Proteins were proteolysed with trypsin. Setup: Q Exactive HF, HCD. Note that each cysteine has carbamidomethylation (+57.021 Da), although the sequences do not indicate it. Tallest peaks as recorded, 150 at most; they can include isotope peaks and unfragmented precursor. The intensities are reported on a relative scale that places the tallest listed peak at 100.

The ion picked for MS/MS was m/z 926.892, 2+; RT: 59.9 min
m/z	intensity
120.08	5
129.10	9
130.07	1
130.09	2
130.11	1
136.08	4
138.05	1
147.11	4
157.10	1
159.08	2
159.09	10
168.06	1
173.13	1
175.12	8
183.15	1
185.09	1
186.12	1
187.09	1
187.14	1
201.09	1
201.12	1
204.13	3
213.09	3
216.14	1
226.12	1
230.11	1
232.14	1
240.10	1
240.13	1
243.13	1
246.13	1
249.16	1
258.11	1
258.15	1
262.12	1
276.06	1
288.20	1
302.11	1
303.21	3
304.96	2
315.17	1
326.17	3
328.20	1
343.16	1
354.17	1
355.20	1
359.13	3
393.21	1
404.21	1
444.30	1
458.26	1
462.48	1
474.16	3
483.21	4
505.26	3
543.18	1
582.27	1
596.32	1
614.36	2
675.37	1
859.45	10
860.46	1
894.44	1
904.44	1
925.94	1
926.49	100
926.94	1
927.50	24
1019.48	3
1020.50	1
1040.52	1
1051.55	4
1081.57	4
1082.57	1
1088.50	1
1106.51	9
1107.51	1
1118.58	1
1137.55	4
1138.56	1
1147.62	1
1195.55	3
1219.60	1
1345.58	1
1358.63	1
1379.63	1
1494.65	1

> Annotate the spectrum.
129.10 is y1-H2O+, 130.09 is y1-NH3+, 130.11 is y1-H2O+ iso1, 147.11 is y1+, 159.09 is W immonium, 186.12 is y2-H2O+, 204.13 is y2+, 240.13 is internal SGL-H2O, 258.15 is internal SGL, 315.17 is y3-H2O+, 359.13 is b3+, 404.21 is y4+, 474.16 is b4+, 505.26 is y5+, 675.37 is y7+, 859.45 is y9+, 860.46 is y9+ iso1, 1019.48 is y10+, 1088.50 is y11-H2O+, 1106.51 is y11+, 1107.51 is y11+ iso1, 1219.60 is y12+, 1379.63 is y13+, 1494.65 is y14+

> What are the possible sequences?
{"DGWDCISCPSGLTAEGK": 0.99}

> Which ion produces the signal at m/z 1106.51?
The annotation at m/z 1106.51 is y11+, which stands for the last 11 residues (SCPSGLTAEGK), charge 1+.